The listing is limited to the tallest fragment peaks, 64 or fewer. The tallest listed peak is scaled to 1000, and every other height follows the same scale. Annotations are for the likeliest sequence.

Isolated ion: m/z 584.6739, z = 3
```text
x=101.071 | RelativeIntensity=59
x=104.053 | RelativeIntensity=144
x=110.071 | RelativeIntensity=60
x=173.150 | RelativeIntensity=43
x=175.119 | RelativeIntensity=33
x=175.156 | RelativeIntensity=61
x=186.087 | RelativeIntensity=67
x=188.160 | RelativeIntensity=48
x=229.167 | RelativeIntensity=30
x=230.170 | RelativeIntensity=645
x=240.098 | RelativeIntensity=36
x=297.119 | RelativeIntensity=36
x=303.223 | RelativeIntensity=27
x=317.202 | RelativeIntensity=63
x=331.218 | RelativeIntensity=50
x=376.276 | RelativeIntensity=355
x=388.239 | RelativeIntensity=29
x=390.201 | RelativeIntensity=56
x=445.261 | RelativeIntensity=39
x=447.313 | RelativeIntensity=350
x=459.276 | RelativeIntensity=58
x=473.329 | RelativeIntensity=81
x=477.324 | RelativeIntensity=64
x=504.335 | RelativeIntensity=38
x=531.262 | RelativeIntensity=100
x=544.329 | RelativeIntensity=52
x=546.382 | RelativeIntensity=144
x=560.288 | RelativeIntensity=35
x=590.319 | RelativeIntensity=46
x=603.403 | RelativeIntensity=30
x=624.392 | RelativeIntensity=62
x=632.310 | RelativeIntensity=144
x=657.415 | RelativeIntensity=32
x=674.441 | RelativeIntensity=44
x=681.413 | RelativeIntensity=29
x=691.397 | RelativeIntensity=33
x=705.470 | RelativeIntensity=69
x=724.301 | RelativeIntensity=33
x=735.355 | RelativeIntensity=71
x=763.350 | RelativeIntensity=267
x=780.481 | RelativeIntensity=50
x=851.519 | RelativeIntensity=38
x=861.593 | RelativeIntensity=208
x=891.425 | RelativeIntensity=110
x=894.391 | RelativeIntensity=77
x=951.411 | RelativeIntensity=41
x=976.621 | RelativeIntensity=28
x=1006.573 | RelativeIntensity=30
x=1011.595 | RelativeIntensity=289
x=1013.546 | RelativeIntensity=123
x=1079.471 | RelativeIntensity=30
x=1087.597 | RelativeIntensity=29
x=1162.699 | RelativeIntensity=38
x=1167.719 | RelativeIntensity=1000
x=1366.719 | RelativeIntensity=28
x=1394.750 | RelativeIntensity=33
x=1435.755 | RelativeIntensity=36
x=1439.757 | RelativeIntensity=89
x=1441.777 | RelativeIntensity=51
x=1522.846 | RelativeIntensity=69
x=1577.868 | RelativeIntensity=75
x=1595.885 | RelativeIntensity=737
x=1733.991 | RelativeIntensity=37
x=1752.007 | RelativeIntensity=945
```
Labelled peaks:
y1 +K[TMT6plex]	376.276
y2 +Q	504.335
y3 +K[TMT6plex]	861.593
y4 +D	976.621
y5 +W	1162.699
y5+++	388.239
b1 +[TMT6plex]-T	331.218
b2 +Q	459.276
b3 +M	590.319
b5 +WD	891.425
a1	303.223
precursor	1752.007
immonium Q	101.071
immonium M	104.053
cleaved tag	230.170
Ranking: {"[TMT6plex]-TQMWDK[TMT6plex]QK[TMT6plex]": "90%"}
Modifications: a TMT 6/10/11-plex tag on the N-terminus, a TMT 6/10/11-plex tag on K6 and a TMT 6/10/11-plex tag on K8; Formula: C70[13C]12H133N16[15N]3O20S; Monoisotopic mass: 1751.0009 Da; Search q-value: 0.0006

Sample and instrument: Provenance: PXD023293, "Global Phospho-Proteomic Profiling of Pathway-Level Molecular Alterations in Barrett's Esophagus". The sample was taken from Homo sapiens. Conditions of this sample: material: esophageal biopsy; multiplexed: Barrett's esophagus, paired adjacent normal and non-Barrett's control biopsies. Digestion protease: trypsin. Which instrument? Q Exactive HF-X. Charge deconvolution was applied to those fragments whose charge was readable.